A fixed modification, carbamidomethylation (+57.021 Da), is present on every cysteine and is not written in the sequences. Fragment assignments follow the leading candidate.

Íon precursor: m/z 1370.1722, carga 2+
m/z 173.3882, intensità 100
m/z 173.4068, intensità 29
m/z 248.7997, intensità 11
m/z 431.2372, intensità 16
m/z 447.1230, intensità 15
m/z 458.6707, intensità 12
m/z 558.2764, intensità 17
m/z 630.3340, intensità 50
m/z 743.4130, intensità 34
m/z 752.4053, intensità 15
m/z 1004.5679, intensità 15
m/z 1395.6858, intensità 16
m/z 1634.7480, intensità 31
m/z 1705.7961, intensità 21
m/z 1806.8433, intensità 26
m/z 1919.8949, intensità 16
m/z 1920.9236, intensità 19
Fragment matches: 431.2372 -> y4; 630.3340 -> y6 +AQ; 743.4130 -> y7 +I; 1634.7480 -> y14; 1705.7961 -> y15 +A; 1806.8433 -> y16 +T; 558.2764 -> b5
Assignment: VTEDIVYLTADEEEEFIIAQANAR
Confidence in the match: 90%
Mods: none
Monoisotopic mass: 2738.3287 Da
Precursor mass error: +0.4 ppm
Intensity explained: 44%
Backbone bonds with an ion: 7 of 23
Source protein: DNA-directed RNA polymerase subunit beta (rpoB, A0A0D8FWV3)
Protein positions: 489-512
Taxon: Ferrimicrobium acidiphilum
Observed mass: 2738.330 Da

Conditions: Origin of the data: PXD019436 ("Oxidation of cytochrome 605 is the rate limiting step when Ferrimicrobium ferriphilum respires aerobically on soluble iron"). Species sampled: Ferrimicrobium acidiphilum DSM 19497. Sample conditions: run type: fraction series; strain: DSM 19497; material: cells; fraction: basic reverse phase fraction 07. The proteins underwent trypsin digestion. These are HCD spectra acquired on Orbitrap Fusion.